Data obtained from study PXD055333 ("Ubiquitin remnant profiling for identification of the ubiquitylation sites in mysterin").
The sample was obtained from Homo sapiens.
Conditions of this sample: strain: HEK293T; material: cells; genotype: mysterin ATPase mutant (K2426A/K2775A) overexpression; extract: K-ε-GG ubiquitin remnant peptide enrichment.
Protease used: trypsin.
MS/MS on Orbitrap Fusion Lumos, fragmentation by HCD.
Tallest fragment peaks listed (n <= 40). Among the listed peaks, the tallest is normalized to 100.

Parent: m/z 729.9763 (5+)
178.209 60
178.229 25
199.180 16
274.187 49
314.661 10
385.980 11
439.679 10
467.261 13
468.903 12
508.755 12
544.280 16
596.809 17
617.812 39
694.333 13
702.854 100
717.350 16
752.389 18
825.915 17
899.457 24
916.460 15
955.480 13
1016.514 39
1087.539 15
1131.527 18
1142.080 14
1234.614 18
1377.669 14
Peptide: LSQYLDSSQVK(+114.04)PLFQFFVPDALNDRHPDVR
Reliability: 60%
Precursor neutral mass: 3644.845 Da
Fragment assignments:
274.187,y2
596.809,y10^2
702.854,y12^2
468.903,y12^3
752.389,y13^2
825.915,y14^2
899.457,y15^2
1142.080,y19^2
694.333,y12-NH3^2
916.460,b15-NH3^2